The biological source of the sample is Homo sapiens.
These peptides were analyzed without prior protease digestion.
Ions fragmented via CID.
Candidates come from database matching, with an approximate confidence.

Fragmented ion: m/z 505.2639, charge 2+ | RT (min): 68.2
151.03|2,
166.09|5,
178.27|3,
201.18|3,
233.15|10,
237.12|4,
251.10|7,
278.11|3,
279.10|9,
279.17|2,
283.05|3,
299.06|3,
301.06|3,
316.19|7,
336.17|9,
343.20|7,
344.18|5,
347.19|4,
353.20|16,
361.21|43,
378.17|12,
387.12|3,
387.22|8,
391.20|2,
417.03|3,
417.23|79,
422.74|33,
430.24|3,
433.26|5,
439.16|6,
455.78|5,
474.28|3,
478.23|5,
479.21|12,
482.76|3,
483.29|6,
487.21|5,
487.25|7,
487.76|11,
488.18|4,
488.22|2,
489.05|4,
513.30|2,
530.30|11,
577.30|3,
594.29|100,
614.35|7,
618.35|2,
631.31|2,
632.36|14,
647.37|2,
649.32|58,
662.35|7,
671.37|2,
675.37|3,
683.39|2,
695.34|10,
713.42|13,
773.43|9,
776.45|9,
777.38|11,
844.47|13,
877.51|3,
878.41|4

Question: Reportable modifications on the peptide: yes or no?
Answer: Negative.

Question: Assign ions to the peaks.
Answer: 233.15 y2 | 251.10 a2 | 279.10 b2 | 343.20 y3-H2O | 344.18 y3-NH3 | 361.21 y3 | 378.17 b3 | 479.21 b4 | 513.30 y5-H2O | 614.35 y6-H2O | 631.31 b6-H2O | 632.36 y6 | 649.32 b6 | 713.42 y7-H2O | 777.38 b7

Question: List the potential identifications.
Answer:
1. DYVTGLQTL (secure)

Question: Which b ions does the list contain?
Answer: b2, b3, b4, b6 and b7.

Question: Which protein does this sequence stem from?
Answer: N-alpha-acetyltransferase 25, NatB auxiliary subunit (NAA25, Q14CX7), residues 892 to 900.

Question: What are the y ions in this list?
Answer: y2, y3 and y6.

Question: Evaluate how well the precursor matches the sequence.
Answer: Calculated m/z 505.2637 implies an error of +0.5 ppm.